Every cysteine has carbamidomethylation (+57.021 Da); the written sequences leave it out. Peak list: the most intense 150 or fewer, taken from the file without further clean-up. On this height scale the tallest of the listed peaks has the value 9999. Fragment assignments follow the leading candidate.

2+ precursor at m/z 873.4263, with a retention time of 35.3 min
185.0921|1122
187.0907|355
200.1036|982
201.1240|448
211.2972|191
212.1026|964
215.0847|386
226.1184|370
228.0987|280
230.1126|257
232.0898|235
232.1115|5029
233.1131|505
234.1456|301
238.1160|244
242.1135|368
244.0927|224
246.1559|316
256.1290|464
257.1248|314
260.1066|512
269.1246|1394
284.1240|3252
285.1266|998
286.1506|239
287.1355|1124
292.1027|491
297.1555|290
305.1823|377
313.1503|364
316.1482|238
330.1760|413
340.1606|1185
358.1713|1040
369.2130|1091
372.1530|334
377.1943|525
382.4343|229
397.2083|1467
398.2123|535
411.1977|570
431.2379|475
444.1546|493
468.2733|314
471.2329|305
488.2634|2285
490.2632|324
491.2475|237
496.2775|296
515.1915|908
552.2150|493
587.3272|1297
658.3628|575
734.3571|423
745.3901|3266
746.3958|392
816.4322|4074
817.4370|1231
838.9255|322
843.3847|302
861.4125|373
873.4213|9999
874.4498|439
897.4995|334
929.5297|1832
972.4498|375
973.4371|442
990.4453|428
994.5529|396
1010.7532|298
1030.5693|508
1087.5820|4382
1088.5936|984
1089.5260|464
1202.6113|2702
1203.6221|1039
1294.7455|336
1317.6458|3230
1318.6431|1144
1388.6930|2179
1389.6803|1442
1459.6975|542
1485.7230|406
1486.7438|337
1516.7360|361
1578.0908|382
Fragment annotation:
246.16 y2
431.24 y5
488.26 y6
587.33 y7
658.36 y8
745.39 y9
816.43 y10
929.53 y11
1030.57 y12
1087.58 y13
1202.61 y14
1317.65 y15
1388.69 y16
1459.70 y17
1516.74 y18
230.11 b3
287.14 b4
358.17 b5
471.23 y6-NH3
212.10 b3-H2O
269.12 b4-H2O
340.16 b5-H2O
411.20 b6-H2O
330.18 a5
873.42 precursor++
200.10 AAG internal
257.12 GGAA internal
746.40 y9 13C
817.44 y10 13C
1088.59 y13 13C
1203.62 y14 13C
1318.64 y15 13C
Sequences that fit:
- SAAGAADDGTLASAVGGGAAR [near certain, 99%]
Modifications: none
Monoisotopic mass: 1744.8340 Da
Matched intensity: 62%
Cleavages seen: 15 of 20
Protein match: Uncharacterized protein (LMXM_05_0690, E9AKH5)

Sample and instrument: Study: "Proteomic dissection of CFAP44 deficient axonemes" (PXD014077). The biological material was derived from Leishmania mexicana MHOM/GT/2001/U1103. Recorded for this sample: strain: MHOM/GT/2001/U1103 Cas9 T7; material: flagellar skeletons (axonemes) of promastigotes; genotype: parental (Cas9 T7); extract: detergent- and salt-insoluble flagellar skeleton fraction. Protein cleavage by trypsin. For these measurements the instrument was Q Exactive and fragmentation was done by HCD.